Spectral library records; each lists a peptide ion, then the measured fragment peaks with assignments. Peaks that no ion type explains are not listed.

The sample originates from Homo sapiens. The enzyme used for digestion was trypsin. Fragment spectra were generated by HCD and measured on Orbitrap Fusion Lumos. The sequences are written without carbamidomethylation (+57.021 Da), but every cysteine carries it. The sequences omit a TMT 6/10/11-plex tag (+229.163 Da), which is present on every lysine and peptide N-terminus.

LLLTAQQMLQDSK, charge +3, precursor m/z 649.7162
[
peak_mz 200.103 | relInt 17 | annotation int AQ
peak_mz 230.170 | relInt 34 | annotation intact tag
peak_mz 257.124 | relInt 14 | annotation int QQ
peak_mz 343.254 | relInt 14 | annotation b(1)
peak_mz 344.695 | relInt 15 | annotation y(4)-18^2
peak_mz 376.276 | relInt 43 | annotation y(1)
peak_mz 456.339 | relInt 29 | annotation b(2)
peak_mz 463.308 | relInt 100 | annotation y(2)
peak_mz 569.424 | relInt 60 | annotation b(3)
peak_mz 578.336 | relInt 93 | annotation y(3)
peak_mz 652.461 | relInt 32 | annotation b(4)-18
peak_mz 670.472 | relInt 87 | annotation b(4)
peak_mz 688.383 | relInt 11 | annotation y(4)-18
peak_mz 689.370 | relInt 32 | annotation y(4)-17
peak_mz 706.395 | relInt 97 | annotation y(4)
peak_mz 723.498 | relInt 19 | annotation b(5)-18
peak_mz 741.508 | relInt 68 | annotation b(5)
peak_mz 819.479 | relInt 57 | annotation y(5)
peak_mz 869.567 | relInt 62 | annotation b(6)
peak_mz 950.521 | relInt 23 | annotation y(6)
peak_mz 997.626 | relInt 50 | annotation b(7)
peak_mz 1128.666 | relInt 17 | annotation b(8)
]
Conf.: 99%

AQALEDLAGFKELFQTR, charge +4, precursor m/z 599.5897
[
peak_mz 120.081 | relInt 14 | annotation F immonium
peak_mz 175.118 | relInt 7 | annotation y(1)
peak_mz 227.066 | relInt 6 | annotation int ED-18
peak_mz 230.170 | relInt 16 | annotation intact tag
peak_mz 245.077 | relInt 6 | annotation int ED
peak_mz 301.207 | relInt 4 | annotation b(1)
peak_mz 358.163 | relInt 6 | annotation int LED
peak_mz 429.266 | relInt 23 | annotation b(2)
peak_mz 472.307 | relInt 10 | annotation a(3)
peak_mz 500.303 | relInt 73 | annotation b(3)
peak_mz 551.293 | relInt 15 | annotation y(4)
peak_mz 562.356 | relInt 6 | annotation int GFK
peak_mz 575.843 | relInt 13 | annotation y(7)^2
peak_mz 585.392 | relInt 4 | annotation a(4)
peak_mz 613.388 | relInt 37 | annotation b(4)
peak_mz 649.376 | relInt 16 | annotation y(8)^2
peak_mz 664.379 | relInt 9 | annotation y(5)
peak_mz 677.887 | relInt 100 | annotation y(9)^2
peak_mz 691.398 | relInt 6 | annotation int GFKE
peak_mz 713.406 | relInt 86 | annotation y(10)^2
peak_mz 742.428 | relInt 11 | annotation b(5)
peak_mz 769.947 | relInt 22 | annotation y(11)^2
peak_mz 793.419 | relInt 9 | annotation y(6)
peak_mz 827.461 | relInt 30 | annotation y(12)^2
peak_mz 857.456 | relInt 81 | annotation b(6)
peak_mz 882.974 | relInt 8 | annotation y(13)-18^2
peak_mz 891.981 | relInt 24 | annotation y(13)^2
peak_mz 970.542 | relInt 5 | annotation b(7)
]
Conf.: 99%

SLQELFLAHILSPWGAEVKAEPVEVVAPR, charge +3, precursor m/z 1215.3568
[
peak_mz 110.071 | relInt 44 | annotation H immonium
peak_mz 120.081 | relInt 14 | annotation F immonium
peak_mz 230.170 | relInt 24 | annotation intact tag
peak_mz 322.188 | relInt 14 | annotation int LAH
peak_mz 541.342 | relInt 17 | annotation y(5)
peak_mz 558.346 | relInt 15 | annotation b(3)
peak_mz 634.864 | relInt 49 | annotation b(9)^2
peak_mz 687.387 | relInt 39 | annotation b(4)
peak_mz 691.401 | relInt 34 | annotation b(10)^2
peak_mz 747.952 | relInt 13 | annotation b(11)^2
peak_mz 761.970 | relInt 18 | annotation y(12)^2
peak_mz 782.461 | relInt 19 | annotation b(5)-18
peak_mz 791.458 | relInt 25 | annotation b(12)^2
peak_mz 800.472 | relInt 42 | annotation b(5)
peak_mz 866.510 | relInt 41 | annotation y(8)
peak_mz 890.521 | relInt 14 | annotation y(15)^2
peak_mz 947.543 | relInt 56 | annotation b(6)
peak_mz 1032.078 | relInt 45 | annotation y(17)^2
peak_mz 1060.617 | relInt 50 | annotation b(7)
peak_mz 1066.587 | relInt 18 | annotation y(10)
peak_mz 1075.593 | relInt 28 | annotation y(18)^2
peak_mz 1131.658 | relInt 100 | annotation b(8)
peak_mz 1132.133 | relInt 30 | annotation y(19)^2
peak_mz 1188.659 | relInt 21 | annotation y(20)^2
peak_mz 1209.679 | relInt 24 | annotation parent-17^3
peak_mz 1240.721 | relInt 14 | annotation a(9)
peak_mz 1257.193 | relInt 26 | annotation y(21)^2
peak_mz 1268.714 | relInt 20 | annotation b(9)
peak_mz 1422.796 | relInt 14 | annotation y(24)^2
peak_mz 1423.830 | relInt 13 | annotation y(11)
]
Conf.: 99%

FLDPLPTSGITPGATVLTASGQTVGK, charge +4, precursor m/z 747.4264
[
peak_mz 120.080 | relInt 24 | annotation F immonium
peak_mz 171.112 | relInt 11 | annotation int GI
peak_mz 230.170 | relInt 26 | annotation intact tag
peak_mz 327.168 | relInt 9 | annotation int TPGA
peak_mz 376.276 | relInt 42 | annotation y(1)
peak_mz 433.298 | relInt 75 | annotation y(2)
peak_mz 532.366 | relInt 34 | annotation y(3)
peak_mz 605.350 | relInt 66 | annotation b(3)
peak_mz 633.414 | relInt 26 | annotation y(4)
peak_mz 702.401 | relInt 17 | annotation b(4)
peak_mz 815.486 | relInt 100 | annotation b(5)
peak_mz 818.491 | relInt 19 | annotation y(6)
peak_mz 905.526 | relInt 20 | annotation y(7)
peak_mz 976.562 | relInt 11 | annotation y(8)
peak_mz 1077.608 | relInt 14 | annotation y(9)
peak_mz 1157.632 | relInt 15 | annotation b(9)
peak_mz 1190.692 | relInt 12 | annotation y(10)
]
Conf.: 99%